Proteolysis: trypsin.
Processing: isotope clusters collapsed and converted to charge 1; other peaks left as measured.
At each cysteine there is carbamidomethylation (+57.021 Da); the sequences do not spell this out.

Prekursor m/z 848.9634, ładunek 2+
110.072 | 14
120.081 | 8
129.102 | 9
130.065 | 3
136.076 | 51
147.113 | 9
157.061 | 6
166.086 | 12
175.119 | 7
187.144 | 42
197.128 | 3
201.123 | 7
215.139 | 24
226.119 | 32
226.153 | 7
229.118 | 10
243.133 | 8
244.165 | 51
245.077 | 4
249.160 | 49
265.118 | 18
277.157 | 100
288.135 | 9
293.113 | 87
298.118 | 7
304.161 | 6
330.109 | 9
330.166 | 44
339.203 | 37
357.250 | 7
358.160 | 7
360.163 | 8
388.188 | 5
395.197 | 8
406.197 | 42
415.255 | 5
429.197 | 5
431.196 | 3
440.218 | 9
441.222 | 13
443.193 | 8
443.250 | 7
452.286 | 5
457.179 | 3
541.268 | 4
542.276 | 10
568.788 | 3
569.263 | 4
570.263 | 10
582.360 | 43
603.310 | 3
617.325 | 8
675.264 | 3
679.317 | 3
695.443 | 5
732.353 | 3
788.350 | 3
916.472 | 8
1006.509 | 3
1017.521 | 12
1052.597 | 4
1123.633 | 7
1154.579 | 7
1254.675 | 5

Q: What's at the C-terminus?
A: K, that is, lysine.

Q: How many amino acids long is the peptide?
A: Peptide length = 15 residues.

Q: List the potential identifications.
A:
1. TIDLMADELLPQIPK	secure, 99%

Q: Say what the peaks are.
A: [(129.102, "y1-H2O"), (147.113, "y1"), (187.144, "a2"), (197.128, "b2-H2O"), (215.139, "b2"), (226.153, "y2-H2O"), (244.165, "y2"), (330.166, "b3"), (339.203, "int. LPQ"), (357.250, "y3"), (358.160, "int. DEL"), (415.255, "a4"), (429.197, "int. ADEL"), (431.196, "int. DLMA"), (443.250, "b4"), (452.286, "int. LLPQ"), (582.360, "y5"), (695.443, "y6"), (1052.597, "y9"), (1123.633, "y10"), (1254.675, "y11")]